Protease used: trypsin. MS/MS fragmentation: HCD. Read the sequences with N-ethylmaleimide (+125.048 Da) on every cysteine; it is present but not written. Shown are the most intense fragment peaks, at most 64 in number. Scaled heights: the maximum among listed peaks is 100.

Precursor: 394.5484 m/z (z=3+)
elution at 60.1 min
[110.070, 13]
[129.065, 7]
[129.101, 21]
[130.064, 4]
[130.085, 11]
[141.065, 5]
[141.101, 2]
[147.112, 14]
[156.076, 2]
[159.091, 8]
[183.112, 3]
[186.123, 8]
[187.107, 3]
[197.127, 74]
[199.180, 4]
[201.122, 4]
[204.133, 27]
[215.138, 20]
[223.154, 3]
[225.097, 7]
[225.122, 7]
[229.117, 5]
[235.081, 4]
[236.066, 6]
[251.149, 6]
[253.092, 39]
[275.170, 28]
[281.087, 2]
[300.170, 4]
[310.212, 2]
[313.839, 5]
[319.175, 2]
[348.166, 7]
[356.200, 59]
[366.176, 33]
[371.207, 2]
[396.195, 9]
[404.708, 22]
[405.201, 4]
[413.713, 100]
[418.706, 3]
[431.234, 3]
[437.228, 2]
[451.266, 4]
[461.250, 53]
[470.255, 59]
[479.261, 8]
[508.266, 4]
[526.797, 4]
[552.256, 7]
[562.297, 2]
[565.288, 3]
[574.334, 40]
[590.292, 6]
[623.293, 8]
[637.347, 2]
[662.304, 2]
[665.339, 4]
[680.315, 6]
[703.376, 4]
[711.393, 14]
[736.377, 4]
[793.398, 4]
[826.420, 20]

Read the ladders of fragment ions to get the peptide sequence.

Precursor m/z 394.5484, charge 3+, neutral mass 1180.623 Da.

The y ions, taken from the C-terminus, build up from water plus a proton (19.018):
y1 147.112: +128.094 = K
y2 204.133: +57.021 = G
y3 275.170: +71.037 = A
y4 461.250: +186.080 = W
y5 574.334: +113.084 = L/I
y6 711.393: +137.059 = H
y7 826.420: +115.027 = D
Taking the last y ion from MH+ leaves 355.21 = a gap that this step does not resolve

Combined: <gap 355.21>DHLWAGK. These steps give only the mass of each gap. Any L could be I.

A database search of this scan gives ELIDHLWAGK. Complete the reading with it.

The gap of 355.21 is ELI, calculated 355.211.
The whole peptide comes to 1180.624 Da, against 1180.623 measured.

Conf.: 99%
Peak assignments:
413.713	y7 2+
356.200	y6 2+
470.255	y8 2+
461.250	y4
574.334	y5
253.092	int. DH
366.176	int. IDH
275.170	y3
204.133	y2
404.708	y7-H2O 2+
129.101	y1-H2O
826.420	y7
215.138	a2
147.112	y1
711.393	y6
110.070	imm H
130.085	y1-NH3
186.123	y2-H2O
159.091	imm W
479.261	int. LIDH
225.097	int. DH-CO
129.065	int. AG
225.122	b2-H2O
552.256	int. DHLW
251.149	int. HL
590.292	b5-H2O
313.839	y8 3+
229.117	int. ID
508.266	int. HLWA
201.122	int. ID-CO
405.201	y7-NH3 2+
526.797	y9 2+
300.170	int. LW
703.376	b6-H2O
223.154	int. HL-CO
187.107	y2-NH3
437.228	int. HLW
371.207	int. LWA